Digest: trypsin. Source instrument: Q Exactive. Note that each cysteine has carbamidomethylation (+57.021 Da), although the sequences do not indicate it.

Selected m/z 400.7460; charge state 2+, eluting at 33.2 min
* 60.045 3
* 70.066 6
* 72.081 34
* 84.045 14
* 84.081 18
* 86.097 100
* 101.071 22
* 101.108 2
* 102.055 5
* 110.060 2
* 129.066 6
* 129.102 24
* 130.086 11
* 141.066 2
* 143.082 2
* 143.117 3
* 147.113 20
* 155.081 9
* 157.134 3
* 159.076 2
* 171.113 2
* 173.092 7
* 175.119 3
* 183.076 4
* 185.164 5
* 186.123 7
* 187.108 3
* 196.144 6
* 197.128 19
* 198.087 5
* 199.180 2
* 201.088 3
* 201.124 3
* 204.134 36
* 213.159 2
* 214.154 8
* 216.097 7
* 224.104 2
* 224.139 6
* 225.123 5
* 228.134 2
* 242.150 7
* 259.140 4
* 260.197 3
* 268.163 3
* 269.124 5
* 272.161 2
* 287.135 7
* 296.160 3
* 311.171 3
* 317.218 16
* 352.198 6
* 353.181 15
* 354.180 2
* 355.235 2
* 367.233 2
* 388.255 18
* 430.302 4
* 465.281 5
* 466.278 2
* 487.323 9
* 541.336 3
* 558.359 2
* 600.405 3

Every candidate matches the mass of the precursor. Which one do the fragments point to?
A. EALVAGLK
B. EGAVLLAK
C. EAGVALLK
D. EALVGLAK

Option A: EALVAGLK. The number of matched b and y ions is 7 for A, 1 for B, 4 for C and 5 for D.

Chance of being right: 0.99
Peaks accounted for: 86.10 -> Imm-L/I, 72.08 -> Imm-V, 129.10 -> y1-H2O, 101.07 -> int AG-CO, 147.11 -> y1, 388.26 -> y4, 84.08 -> Imm-K-NH3, 317.22 -> y3, 84.05 -> Imm-E-H2O, 130.09 -> y1-NH3, 487.32 -> y5, 242.15 -> int AGL, 173.09 -> a2, 129.07 -> int AG, 185.16 -> int LV-CO, 102.06 -> a1, 183.08 -> b2-H2O, 296.16 -> b3-H2O, 143.12 -> int VA-CO, 201.09 -> b2, 260.20 -> y2, 600.41 -> y6, 228.13 -> int VAG, 171.11 -> int VA, 101.11 -> Imm-K, 355.24 -> int ALVA, 213.16 -> int LV